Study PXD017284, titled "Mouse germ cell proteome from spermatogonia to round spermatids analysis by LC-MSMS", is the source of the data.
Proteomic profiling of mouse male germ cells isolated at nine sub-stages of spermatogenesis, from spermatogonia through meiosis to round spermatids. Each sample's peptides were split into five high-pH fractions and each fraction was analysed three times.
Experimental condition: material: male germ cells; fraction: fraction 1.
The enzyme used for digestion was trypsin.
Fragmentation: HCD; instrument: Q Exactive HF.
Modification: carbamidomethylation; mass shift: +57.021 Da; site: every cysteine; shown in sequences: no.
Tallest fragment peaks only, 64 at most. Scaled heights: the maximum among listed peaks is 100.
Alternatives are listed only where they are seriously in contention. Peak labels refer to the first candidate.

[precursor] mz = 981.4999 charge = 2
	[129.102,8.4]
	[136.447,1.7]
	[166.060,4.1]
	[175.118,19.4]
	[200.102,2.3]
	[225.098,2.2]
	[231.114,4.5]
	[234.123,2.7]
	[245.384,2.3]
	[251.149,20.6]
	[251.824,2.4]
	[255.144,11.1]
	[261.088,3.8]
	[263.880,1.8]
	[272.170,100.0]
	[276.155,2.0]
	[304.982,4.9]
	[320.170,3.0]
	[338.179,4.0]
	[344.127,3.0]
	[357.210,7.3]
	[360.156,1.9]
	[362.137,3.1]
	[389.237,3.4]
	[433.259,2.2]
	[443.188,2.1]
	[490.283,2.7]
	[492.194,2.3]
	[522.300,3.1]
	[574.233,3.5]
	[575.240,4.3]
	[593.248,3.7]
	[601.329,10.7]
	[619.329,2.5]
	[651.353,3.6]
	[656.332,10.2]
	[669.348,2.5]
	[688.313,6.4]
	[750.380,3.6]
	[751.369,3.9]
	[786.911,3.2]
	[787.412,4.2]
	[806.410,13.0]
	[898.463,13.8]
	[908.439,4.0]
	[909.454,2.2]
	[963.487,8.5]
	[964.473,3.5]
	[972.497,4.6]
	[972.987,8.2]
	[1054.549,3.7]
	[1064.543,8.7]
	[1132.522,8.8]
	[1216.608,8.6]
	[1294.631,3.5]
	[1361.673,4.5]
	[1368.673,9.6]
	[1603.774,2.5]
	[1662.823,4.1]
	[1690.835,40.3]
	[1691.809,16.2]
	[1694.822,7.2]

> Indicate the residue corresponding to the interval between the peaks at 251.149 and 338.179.
Observed 87.030, residue mass 87.032, matched to serine (S).

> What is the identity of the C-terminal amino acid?
Arginine, written R.

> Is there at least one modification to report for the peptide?
None.

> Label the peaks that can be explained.
y1 175.118
y2 272.170
y5 601.329
y8 898.463
y9 1054.549
y12^2 656.332
b2 251.149
b3 338.179
b5 522.300
b6 651.353
b9 908.439
b10 1064.543
b13 1361.673
b16 1690.835
y2-NH3 255.144
y12-NH3 1294.631
y16-NH3 1694.822
b3-H2O 320.170
b4-H2O 433.259
precursor-H2O^2 972.497
precursor-NH3^2 972.987
int. HS 225.098

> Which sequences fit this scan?
IHSLAEGAERPAEISEPR, 99%